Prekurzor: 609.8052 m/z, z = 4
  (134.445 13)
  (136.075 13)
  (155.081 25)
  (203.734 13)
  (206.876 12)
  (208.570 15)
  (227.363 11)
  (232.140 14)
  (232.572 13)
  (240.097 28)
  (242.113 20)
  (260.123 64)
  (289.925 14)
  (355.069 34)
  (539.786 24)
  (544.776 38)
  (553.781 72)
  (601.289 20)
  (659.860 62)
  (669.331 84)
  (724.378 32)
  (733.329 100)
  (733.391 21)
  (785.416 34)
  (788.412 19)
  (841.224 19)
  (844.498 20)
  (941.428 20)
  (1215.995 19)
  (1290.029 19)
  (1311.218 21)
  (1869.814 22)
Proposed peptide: RVETDLAPHSIVEQQPQM(+15.99)EGR (90%)
PTMs: oxidation on M18
Formula: C101H166N32O36S
Calculated mass: 2435.1863 Da
Precursor mass error: +2.2 ppm
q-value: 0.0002
Organism: Candidatus Thiodictyon
Neutral mass: 2435.192 Da
Stretches of unproven order: R1-D5, L6-A7, P8-S10, I11-V12, P16-E19, G20-R21
Assigned peaks: 232.140 y2, 544.776 b10-H2O(2+), 553.781 b10(2+), 601.289 b5, 659.860 b12(2+), 669.331 y6-CH4SO, 724.378 b13(2+), 733.329 y6, 785.416 b7, 788.412 b14(2+)

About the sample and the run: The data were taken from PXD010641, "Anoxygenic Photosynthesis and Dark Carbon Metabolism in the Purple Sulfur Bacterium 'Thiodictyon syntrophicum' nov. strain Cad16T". Sample origin: Candidatus Thiodictyon syntrophicum str. Cad16. The sample: strain: Cad16T; genome: GCA_002813775.1; material: cells from in situ dialysis bag culture; medium: autotrophic Pfennig's medium II; setting: Lake Cadagno chemocline, in situ. Peptides were produced with trypsin as the protease. Instrument: Q Exactive, HCD.